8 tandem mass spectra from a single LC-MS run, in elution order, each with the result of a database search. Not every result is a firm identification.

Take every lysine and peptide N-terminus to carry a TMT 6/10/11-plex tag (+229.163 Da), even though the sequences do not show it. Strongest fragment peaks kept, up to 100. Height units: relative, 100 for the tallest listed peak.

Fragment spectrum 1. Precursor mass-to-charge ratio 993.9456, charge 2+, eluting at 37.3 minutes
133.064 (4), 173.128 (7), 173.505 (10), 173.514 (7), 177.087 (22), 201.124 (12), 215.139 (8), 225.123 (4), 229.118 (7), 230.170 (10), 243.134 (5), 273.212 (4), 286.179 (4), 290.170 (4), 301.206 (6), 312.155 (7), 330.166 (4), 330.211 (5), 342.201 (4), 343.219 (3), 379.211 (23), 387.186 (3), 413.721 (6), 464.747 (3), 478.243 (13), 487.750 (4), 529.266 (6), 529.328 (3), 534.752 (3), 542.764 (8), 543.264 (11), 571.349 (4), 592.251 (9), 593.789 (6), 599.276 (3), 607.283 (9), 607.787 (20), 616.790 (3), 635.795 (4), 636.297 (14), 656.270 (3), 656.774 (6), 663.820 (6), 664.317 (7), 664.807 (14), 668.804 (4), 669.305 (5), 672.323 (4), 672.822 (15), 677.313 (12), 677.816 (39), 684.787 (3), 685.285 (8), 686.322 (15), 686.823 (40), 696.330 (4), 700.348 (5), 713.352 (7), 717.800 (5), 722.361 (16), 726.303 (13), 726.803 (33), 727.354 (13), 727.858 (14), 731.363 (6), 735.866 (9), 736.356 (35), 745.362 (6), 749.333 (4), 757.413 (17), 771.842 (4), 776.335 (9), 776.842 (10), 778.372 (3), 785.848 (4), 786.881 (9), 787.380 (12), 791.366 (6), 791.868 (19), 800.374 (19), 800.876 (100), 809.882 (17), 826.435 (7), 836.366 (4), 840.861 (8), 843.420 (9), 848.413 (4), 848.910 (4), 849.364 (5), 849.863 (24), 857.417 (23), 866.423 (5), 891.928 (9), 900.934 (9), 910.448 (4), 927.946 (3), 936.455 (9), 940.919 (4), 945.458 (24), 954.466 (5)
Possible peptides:
#1 ANRADS[+79.9663]EEEGTVELSA, probability 99%
Modified residues: phosphorylation on S6
Theoretical neutral mass: 1985.8782 Da
Intensity explained: 20%
Protein match: Cytoplasmic dynein 1 intermediate chain 1 (DYNC1I1, O14576)
Precursor neutral mass: 1985.877 Da
Fragment annotation:
  177.087 y2
  800.374 b13-H3PO4 2+
  757.413 b5
  686.322 b11-H3PO4 2+
  726.303 b11-H2O 2+
  787.380 y8-H2O
  776.842 b12-NH3 2+ isotope
  230.170 cleaved tag
  607.283 b9-H3PO4 2+
  776.335 b12-NH3 2+
  542.764 b8-H3PO4 2+
  826.435 b6-H3PO4
  312.155 internal-TVE-H2O
  301.206 b1
  849.364 b13 2+
  635.795 b10-H3PO4 2+
  571.349 b3
  273.212 a1
  342.201 internal-VEL
  290.170 y3
  330.166 internal-TVE
  387.186 internal-EGTV
  656.270 b9 2+
  684.787 b10 2+

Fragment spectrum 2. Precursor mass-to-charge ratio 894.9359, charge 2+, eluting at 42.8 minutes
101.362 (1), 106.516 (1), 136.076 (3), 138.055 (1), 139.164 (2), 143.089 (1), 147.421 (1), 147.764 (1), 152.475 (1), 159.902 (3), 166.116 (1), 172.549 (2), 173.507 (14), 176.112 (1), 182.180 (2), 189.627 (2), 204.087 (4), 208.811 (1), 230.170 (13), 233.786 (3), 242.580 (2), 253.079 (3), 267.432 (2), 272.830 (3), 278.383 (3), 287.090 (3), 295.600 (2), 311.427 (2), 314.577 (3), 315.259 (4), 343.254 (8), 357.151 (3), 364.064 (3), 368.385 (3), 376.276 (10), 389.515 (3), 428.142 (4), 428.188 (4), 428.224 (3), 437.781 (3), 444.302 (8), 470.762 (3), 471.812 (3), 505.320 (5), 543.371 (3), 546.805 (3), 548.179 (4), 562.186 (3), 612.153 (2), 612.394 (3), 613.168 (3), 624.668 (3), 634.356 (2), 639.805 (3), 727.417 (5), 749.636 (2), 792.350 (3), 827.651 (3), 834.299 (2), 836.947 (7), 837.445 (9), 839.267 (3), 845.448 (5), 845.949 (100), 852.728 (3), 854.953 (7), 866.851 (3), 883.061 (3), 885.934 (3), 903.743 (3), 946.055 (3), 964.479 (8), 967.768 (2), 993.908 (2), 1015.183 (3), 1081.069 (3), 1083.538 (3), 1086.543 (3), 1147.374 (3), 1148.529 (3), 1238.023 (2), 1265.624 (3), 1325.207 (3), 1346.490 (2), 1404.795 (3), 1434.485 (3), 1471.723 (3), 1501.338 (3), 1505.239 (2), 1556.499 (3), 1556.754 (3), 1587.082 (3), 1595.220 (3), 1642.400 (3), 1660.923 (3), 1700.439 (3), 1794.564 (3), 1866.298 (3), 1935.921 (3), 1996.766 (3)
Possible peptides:
#1 LTVS[+79.9663]DGESGEEK, probability 99%
Modified residues: phosphorylation on S4
Theoretical neutral mass: 1787.8596 Da
Intensity explained: 41%
Protein match: Transcriptional regulator ATRX (ATRX, P46100)
Precursor neutral mass: 1787.857 Da
Fragment annotation:
  845.949 parent-H3PO4 2+
  230.170 cleaved tag
  376.276 y1
  343.254 b1
  444.302 b2
  964.479 y7
  727.417 b5-H3PO4
  505.320 y2
  315.259 a1
  885.934 parent-H2O 2+
  1148.529 y9-H3PO4
  543.371 b3
  612.394 b4-H3PO4
  634.356 y3

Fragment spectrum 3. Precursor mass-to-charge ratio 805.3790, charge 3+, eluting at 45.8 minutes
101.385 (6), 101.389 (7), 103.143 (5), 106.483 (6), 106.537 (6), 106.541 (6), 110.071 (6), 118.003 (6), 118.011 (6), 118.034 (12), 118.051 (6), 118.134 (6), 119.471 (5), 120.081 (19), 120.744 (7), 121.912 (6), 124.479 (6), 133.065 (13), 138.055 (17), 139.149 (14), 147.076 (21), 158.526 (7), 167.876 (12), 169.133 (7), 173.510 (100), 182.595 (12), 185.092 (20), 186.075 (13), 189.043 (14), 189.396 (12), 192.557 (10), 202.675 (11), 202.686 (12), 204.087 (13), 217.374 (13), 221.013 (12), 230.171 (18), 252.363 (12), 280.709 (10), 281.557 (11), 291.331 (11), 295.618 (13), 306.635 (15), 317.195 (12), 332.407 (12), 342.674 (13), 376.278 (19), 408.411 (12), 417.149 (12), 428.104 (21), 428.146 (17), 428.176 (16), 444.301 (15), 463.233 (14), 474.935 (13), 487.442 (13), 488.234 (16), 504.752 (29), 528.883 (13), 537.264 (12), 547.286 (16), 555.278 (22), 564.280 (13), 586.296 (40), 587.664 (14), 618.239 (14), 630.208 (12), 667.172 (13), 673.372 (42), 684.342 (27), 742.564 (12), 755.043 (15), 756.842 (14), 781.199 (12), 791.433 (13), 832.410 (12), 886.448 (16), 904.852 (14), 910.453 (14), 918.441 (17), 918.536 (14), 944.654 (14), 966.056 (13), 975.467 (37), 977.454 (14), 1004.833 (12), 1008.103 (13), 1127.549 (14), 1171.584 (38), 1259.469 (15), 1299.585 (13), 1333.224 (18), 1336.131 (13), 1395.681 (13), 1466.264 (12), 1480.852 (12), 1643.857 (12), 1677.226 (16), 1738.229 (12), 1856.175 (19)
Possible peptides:
#1 SLGGESS[+79.9663]GGTTPVGSFHTEAAR, probability 40%
#2 SLGGES[+79.9663]SGGTTPVGSFHTEAAR, probability 25%
#3 SLGGESSGGTT[+79.9663]PVGSFHTEAAR, probability 20%
#4 something else, probability 15%
Protein match: Rho guanine nucleotide exchange factor 11 (ARHGEF11, O15085)
Precursor neutral mass: 2413.115 Da
Fragment annotation (best match):
  673.372 b5
  586.296 y11 2+
  1171.584 y11
  975.467 y9
  684.342 y6
  120.081 F immonium
  230.171 cleaved tag
  918.441 y8
  488.234 y9 2+
  547.286 y5
  886.448 b8-H3PO4
  342.674 y6 2+
  317.195 y3
  110.071 H immonium

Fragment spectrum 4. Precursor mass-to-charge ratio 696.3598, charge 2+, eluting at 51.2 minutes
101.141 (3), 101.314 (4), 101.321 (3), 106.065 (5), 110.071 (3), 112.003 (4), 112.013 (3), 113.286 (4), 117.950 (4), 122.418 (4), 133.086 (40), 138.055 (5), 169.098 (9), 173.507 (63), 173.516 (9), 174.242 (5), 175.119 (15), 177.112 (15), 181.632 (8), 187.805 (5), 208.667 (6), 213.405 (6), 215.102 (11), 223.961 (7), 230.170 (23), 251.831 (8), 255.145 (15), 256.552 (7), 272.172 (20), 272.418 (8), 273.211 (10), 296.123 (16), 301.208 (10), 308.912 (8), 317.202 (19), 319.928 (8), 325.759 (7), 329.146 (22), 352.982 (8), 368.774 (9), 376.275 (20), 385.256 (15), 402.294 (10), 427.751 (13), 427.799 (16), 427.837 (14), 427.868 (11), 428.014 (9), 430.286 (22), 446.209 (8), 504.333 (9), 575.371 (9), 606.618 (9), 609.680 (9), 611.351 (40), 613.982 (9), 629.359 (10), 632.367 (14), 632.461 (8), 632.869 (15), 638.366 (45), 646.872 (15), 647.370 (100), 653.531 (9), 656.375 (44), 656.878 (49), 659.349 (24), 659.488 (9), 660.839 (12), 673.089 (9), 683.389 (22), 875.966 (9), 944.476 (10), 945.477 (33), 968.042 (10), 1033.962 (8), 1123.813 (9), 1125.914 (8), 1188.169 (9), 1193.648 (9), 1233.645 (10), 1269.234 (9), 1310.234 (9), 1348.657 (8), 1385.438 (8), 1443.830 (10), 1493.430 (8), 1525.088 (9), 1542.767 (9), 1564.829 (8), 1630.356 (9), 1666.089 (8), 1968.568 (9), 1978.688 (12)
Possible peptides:
#1 SLPSS[+79.9663]PELPR, probability 80%
#2 SLPS[+79.9663]SPELPR, probability 20%
Protein match: Dual specificity testis-specific protein kinase 1 (TESK1, Q15569)
Precursor neutral mass: 1390.705 Da
Fragment annotation (best match):
  647.370 parent-H3PO4 2+
  611.351 y5
  230.170 cleaved tag
  430.286 b2
  683.389 b5-H3PO4
  272.172 y2
  317.202 b1
  255.145 y2-NH3
  385.256 y3
  175.119 y1
  402.294 a2

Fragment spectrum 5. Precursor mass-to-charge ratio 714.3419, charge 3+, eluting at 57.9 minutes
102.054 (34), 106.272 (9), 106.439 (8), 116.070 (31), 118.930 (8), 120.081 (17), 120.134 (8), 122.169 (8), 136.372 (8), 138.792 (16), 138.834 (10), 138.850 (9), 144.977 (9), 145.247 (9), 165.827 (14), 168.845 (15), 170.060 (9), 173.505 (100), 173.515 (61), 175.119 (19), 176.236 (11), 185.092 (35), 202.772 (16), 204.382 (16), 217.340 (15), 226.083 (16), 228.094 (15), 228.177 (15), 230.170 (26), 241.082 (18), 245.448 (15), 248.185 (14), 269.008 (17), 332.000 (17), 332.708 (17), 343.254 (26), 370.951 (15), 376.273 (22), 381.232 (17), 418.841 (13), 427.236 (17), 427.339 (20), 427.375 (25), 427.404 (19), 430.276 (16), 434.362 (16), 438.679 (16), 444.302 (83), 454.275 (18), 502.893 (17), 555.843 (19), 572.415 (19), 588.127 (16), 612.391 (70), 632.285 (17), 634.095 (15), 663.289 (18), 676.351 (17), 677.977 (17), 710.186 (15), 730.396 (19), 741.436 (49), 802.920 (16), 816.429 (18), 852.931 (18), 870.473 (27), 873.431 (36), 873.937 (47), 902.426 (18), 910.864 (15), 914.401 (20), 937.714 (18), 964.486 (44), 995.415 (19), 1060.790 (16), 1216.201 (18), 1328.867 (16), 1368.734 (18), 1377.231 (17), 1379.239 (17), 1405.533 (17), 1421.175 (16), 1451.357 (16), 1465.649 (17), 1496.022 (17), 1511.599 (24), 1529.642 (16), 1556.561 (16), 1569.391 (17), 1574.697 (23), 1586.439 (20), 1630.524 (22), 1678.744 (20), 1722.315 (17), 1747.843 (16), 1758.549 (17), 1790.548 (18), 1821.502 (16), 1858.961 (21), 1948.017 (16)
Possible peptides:
#1 LTPAEEENNSFQRLS[+79.9663]P, probability 99%
Modified residues: phosphorylation on S15
Theoretical neutral mass: 2140.0041 Da
Intensity explained: 32%
Protein match: Metaxin-3 (MTX3, Q5HYI7)
Precursor neutral mass: 2140.004 Da
Fragment annotation:
  444.302 b2
  612.391 b4
  741.436 b5
  873.937 b13 2+ isotope
  964.486 b15-H3PO4 2+
  873.431 b13 2+
  185.092 y2-H3PO4
  102.054 E immonium
  116.070 y1
  870.473 b6
  230.170 cleaved tag
  343.254 b1
  1511.599 y12-H2O
  1858.961 b14
  914.401 y7
  816.429 y7-H3PO4
  663.289 y5-NH3
  454.275 y4-H3PO4
  120.081 F immonium
  1529.642 y12

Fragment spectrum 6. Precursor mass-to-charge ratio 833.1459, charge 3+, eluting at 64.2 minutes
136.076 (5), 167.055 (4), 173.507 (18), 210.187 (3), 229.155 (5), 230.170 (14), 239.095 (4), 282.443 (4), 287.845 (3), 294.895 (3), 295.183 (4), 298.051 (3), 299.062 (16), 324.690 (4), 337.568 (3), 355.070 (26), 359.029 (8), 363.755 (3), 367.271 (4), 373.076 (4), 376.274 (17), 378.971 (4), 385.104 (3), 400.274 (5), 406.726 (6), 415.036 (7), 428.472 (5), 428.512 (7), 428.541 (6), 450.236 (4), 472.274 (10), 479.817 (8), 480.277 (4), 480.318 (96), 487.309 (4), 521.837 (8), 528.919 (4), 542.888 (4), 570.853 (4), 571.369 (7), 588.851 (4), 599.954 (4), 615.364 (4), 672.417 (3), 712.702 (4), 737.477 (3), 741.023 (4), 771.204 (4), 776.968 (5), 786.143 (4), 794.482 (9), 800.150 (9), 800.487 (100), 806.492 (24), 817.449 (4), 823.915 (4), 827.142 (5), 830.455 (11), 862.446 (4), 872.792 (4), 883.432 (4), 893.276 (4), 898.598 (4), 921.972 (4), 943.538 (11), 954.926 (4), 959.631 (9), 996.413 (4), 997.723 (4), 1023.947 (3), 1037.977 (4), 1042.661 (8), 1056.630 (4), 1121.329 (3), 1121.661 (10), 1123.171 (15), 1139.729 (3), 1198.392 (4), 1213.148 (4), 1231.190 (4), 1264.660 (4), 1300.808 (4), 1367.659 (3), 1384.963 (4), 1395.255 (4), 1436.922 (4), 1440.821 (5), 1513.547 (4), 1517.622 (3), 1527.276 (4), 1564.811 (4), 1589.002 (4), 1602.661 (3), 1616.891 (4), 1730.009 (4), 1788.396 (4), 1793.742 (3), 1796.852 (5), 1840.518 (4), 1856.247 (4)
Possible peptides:
#1 GISQTNLITTVT[+79.9663]PEKK, probability 99%
Modified residues: phosphorylation on T12
Theoretical neutral mass: 2496.4173 Da
Intensity explained: 42%
Protein match: Band 4.1-like protein 3 (EPB41L3, Q9Y2J2)
Precursor neutral mass: 2496.416 Da
Fragment annotation:
  800.487 parent-H3PO4 3+
  480.318 y4 2+
  376.274 y1
  230.170 cleaved tag
  943.538 b7
  830.455 b6
  959.631 y4
  521.837 y5-H3PO4 2+
  1042.661 y5-H3PO4
  571.369 y6-H3PO4 2+
  827.142 parent-H2O 3+
  1440.821 b12-H3PO4
  400.274 b2
  615.364 b4
  1056.630 b8
  367.271 y2 2+
  487.309 b3
  672.417 y8-H3PO4 2+

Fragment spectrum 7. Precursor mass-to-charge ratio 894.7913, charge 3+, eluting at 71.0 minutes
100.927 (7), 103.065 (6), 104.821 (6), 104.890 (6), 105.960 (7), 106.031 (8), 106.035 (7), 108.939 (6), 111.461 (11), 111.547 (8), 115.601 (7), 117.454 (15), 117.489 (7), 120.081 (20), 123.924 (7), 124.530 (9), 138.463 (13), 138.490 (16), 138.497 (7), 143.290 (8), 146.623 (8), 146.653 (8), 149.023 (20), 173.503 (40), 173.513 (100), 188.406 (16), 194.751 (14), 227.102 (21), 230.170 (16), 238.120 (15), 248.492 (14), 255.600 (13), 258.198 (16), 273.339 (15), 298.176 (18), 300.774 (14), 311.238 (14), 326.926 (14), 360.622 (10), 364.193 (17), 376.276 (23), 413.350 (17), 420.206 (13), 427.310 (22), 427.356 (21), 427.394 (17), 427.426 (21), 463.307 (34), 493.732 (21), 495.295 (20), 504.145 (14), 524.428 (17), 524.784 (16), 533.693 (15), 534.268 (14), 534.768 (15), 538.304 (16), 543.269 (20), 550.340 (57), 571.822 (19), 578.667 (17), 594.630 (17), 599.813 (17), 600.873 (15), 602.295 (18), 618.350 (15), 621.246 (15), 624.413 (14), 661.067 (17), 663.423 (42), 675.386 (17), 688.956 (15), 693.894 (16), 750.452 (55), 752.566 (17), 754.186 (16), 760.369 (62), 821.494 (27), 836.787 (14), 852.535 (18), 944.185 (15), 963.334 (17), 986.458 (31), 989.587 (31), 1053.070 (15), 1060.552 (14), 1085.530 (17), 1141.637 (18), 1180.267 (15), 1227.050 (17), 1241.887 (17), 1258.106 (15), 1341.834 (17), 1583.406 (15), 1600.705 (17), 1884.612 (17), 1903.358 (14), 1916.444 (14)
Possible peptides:
#1 AEGDGTPEVLGVATS[+79.9663]PAASLSSK, probability 85%
#2 AEGDGTPEVLGVAT[+79.9663]SPAASLSSK, probability 15%
Modified residues: phosphorylation on S15
Theoretical neutral mass: 2681.3567 Da
Intensity explained: 26%
Protein match: Homeobox protein SIX6 (SIX6, O95475)
Precursor neutral mass: 2681.352 Da
Fragment annotation (best match):
  760.369 b6
  550.340 y3
  750.452 y5
  663.423 y4
  463.307 y2
  989.587 y8
  986.458 b8
  821.494 y6
  376.276 y1
  495.295 y8 2+
  602.295 b4
  1085.530 b9
  693.894 y13-H3PO4 2+
  230.170 cleaved tag

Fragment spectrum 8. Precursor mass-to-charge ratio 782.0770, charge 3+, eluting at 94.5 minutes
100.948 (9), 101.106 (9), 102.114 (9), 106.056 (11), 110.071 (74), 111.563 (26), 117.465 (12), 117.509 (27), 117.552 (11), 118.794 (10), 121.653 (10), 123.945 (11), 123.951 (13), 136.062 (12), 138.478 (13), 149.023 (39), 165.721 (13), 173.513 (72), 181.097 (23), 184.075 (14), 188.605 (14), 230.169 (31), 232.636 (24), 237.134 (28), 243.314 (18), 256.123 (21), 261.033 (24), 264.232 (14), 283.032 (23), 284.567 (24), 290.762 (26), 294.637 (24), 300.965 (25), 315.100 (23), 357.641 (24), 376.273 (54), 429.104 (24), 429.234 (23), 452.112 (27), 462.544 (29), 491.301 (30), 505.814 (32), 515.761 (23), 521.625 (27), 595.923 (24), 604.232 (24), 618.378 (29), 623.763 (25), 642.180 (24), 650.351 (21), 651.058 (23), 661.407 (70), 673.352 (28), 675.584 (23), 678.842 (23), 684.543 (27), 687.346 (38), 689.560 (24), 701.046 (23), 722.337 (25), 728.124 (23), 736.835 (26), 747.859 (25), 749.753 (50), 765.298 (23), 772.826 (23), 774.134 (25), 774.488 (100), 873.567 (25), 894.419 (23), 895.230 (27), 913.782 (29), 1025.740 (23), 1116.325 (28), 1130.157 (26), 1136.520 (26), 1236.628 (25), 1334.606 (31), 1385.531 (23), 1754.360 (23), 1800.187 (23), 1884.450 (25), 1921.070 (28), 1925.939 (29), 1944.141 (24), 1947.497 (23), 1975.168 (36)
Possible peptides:
#1 SLS[+79.9663]TSGESLYHVLGLDK, probability 35%
#2 SLST[+79.9663]SGESLYHVLGLDK, probability 20%
#3 SLSTS[+79.9663]GESLYHVLGLDK, probability 20%
#4 S[+79.9663]LSTSGESLYHVLGLDK, probability 10%
#5 something else, probability 15%
Protein match: DnaJ homolog subfamily C member 5 (DNAJC5, Q9H3Z4)
Precursor neutral mass: 2343.209 Da
Fragment annotation (best match):
  774.488 y5
  110.071 H immonium
  661.407 y4
  376.273 y1
  687.346 b11-H3PO4 2+
  505.814 y7 2+
  1334.606 b10
  230.169 cleaved tag
  491.301 y2
  873.567 y6
  1236.628 b10-H3PO4

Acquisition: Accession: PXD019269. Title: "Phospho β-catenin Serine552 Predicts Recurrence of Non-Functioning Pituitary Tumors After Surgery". Sampled organism(s): Homo sapiens. Conditions of this sample: material: pituitary tumour tissue; clinical group: non-functioning pituitary tumour; extract: TiO2 phosphopeptide enrichment; tmt channels: non-invasive/non-recurrent (126), invasive (127, 129), recurrent (130); fraction: bRPLC fraction 10. Peptides were produced with trypsin as the protease. Fragment spectra were generated by HCD and measured on LTQ Orbitrap.